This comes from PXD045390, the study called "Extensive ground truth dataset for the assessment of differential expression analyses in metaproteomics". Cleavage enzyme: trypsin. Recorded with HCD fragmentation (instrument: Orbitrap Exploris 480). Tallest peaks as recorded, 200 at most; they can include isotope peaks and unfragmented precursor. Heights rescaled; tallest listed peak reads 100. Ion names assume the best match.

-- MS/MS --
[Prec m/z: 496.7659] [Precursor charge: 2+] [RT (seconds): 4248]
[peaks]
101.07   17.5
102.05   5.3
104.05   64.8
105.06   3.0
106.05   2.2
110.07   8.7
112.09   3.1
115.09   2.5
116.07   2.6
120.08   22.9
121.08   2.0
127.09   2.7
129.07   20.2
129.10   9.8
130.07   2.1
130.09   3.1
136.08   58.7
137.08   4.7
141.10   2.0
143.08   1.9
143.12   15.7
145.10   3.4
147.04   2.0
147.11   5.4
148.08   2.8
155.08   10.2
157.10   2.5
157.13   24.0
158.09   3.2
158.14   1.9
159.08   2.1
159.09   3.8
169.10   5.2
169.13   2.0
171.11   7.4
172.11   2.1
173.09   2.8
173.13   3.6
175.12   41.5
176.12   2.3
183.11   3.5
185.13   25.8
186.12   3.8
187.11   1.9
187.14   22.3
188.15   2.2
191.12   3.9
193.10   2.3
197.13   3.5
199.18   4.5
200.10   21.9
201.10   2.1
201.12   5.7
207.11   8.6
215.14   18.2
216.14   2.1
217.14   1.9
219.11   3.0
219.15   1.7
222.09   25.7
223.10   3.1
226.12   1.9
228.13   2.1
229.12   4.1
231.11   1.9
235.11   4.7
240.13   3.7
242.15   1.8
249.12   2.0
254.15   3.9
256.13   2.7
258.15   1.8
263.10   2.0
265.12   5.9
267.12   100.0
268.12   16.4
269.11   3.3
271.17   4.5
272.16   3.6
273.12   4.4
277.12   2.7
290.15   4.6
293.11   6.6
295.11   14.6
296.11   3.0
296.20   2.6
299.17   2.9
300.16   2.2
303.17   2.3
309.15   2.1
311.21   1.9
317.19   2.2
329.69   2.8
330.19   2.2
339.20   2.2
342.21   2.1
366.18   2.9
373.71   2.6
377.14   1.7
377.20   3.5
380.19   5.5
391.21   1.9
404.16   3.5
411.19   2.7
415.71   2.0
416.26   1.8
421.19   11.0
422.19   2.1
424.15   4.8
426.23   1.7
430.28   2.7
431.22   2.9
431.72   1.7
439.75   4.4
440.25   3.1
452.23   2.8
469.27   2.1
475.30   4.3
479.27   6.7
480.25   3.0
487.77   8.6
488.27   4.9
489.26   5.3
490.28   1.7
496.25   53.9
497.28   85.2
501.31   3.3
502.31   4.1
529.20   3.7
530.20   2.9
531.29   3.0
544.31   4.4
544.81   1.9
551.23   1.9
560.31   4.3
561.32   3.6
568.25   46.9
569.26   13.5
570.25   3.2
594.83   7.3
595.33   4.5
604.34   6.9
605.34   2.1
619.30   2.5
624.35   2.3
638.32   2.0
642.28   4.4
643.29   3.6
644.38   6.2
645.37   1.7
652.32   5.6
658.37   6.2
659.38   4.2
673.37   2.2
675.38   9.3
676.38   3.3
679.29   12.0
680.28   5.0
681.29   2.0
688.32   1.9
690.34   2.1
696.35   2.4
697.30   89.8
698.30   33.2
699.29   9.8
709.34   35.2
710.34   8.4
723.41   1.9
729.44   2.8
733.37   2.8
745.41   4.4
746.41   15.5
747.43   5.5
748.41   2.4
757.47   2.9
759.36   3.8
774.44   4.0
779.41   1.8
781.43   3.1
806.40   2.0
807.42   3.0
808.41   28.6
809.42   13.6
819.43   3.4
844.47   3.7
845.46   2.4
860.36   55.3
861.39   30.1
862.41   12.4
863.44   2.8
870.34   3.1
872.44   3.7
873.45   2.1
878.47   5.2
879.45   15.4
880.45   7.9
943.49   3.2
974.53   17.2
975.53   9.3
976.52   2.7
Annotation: 136.08 [Imm-Y] | 175.12 [y1] | 709.34 [y5] | 808.41 [y6] | 185.13 [b2] | 157.13 [a2] | 101.07 [Imm-Q] | 879.45 [y7] | 809.42 [y6 iso1] | 487.77 [prec-H2O^2] | 710.34 [y5 iso1] | 880.45 [y7 iso1] | 652.32 [y4] | 489.26 [y3] | 488.27 [prec-H2O^2 iso1] | 137.08 [Imm-Y iso1] | 159.09 [Imm-W] | 158.09 [y1-NH3] | 112.09 [Imm-R-NH3] | 176.12 [y1 iso1] | 303.17 [y2] | 228.13 [internal AVG] | 158.14 [a2 iso1]
Match: LAVGYWQR [good]
Mods: none
Molecular formula: C47H69N13O11
Calculated mass: 991.5240 Da
Precursor error: -6.7 ppm
Intensity explained: 19%
Bonds covered: 7 of 7
Probably co-isolated: MYEFMDR, charge 2, m/z 496.20; its peaks: 290.15 [y2] | 295.11 [b2] | 421.19 [y3] | 424.15 [b3] | 568.25 [y4] | 697.30 [y5] | 860.36 [y6]